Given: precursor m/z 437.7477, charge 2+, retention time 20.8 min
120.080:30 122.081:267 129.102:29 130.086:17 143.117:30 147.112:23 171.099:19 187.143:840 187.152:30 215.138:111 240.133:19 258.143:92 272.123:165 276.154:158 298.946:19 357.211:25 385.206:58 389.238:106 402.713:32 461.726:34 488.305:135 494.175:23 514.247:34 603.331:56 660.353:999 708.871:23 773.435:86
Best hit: TLGDVIEK
Confidence: 99%
Molecular formula: C38H67N9O14 | Mass error: +0.1 ppm | Backbone bonds with an ion: 7 of 7 | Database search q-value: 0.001 | Neutral mass: 873.481 Da
Assigned peaks: y_1-H2O at 129.10 | y_1-NH3 at 130.09 | y_1 at 147.11 | a_2 at 187.14 | b_2 at 215.14 | y_2-H2O at 258.14 | int GDV at 272.12 | y_2 at 276.15 | int LGDV at 385.21 | y_3 at 389.24 | y_4 at 488.31 | y_5 at 603.33 | y_6 at 660.35 | y_7 at 773.44

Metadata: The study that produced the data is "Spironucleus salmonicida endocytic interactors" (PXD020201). The origin of the sample is Spironucleus salmonicida. Experimental condition: extract: native anti-HA co-immunoprecipitation eluate. Digestion: trypsin. The mass spectrometer used for acquisition was Orbitrap Fusion Lumos.